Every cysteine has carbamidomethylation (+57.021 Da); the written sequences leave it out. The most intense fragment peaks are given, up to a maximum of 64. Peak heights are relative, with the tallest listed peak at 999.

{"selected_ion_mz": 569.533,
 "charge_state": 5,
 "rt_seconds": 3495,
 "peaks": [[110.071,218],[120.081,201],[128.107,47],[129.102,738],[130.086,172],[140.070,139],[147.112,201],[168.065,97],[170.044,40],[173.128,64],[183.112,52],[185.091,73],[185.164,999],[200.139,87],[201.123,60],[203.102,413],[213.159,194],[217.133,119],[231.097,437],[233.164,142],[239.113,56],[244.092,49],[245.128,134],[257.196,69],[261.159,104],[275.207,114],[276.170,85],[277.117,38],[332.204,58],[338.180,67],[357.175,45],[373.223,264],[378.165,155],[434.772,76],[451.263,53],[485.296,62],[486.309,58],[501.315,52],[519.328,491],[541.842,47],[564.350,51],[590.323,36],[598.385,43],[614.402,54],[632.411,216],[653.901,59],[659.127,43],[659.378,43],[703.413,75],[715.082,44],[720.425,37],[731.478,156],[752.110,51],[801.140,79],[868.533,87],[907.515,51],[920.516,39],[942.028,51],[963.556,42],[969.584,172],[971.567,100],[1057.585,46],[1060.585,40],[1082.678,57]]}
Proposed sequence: LVTEFLAKKFDLDQLITHVLPFKK
Match confidence: almost certain, 99%
Theoretical neutral mass: 2842.6361 Da
Intensity explained: 89%
Backbone bonds with an ion: 15 of 23
Protein's organism: Homo sapiens
Measured neutral mass: 2842.629 Da
Residues the ladder does not order: L1-V2, T3-E4, A7-K8, F10-Q14, P21-F22
Matched peaks: {"imm H": 110.07, "imm F": 120.08, "y1-H2O": 129.10, "y1-NH3": 130.09, "y1": 147.11, "internal VT-CO": 173.13, "internal VT-H2O": 183.11, "a2": 185.16, "internal AK": 200.14, "internal VT": 201.12, "internal TE-CO": 203.10, "b2": 213.16, "internal PF-CO": 217.13, "internal TE": 231.10, "internal FL-CO": 233.16, "internal TH": 239.11, "internal DQ": 244.09, "internal PF": 245.13, "y2-H2O": 257.20, "internal FL": 261.16, "y2": 275.21, "internal KF": 276.17, "internal EF": 277.12, "internal THV": 338.18, "internal LDQ": 357.18, "internal PFK": 373.22, "internal TEF": 378.17, "y7++": 434.77, "internal ITHV": 451.26, "y8++": 485.30, "internal LPFK": 486.31, "y4-H2O": 501.32, "y4": 519.33, "y9++": 541.84, "b5": 590.32, "y10++": 598.39, "y5": 632.41, "y11-NH3++": 653.90, "b17+++": 659.38, "b6": 703.41, "y6": 731.48, "y19+++": 752.11, "y20+++": 801.14, "y7": 868.53, "y15++": 907.52, "y8": 969.58, "y16++": 971.57, "y9": 1082.68}

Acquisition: Sample organism: Homo sapiens. Protease: trypsin. Peptide fragmentation: HCD.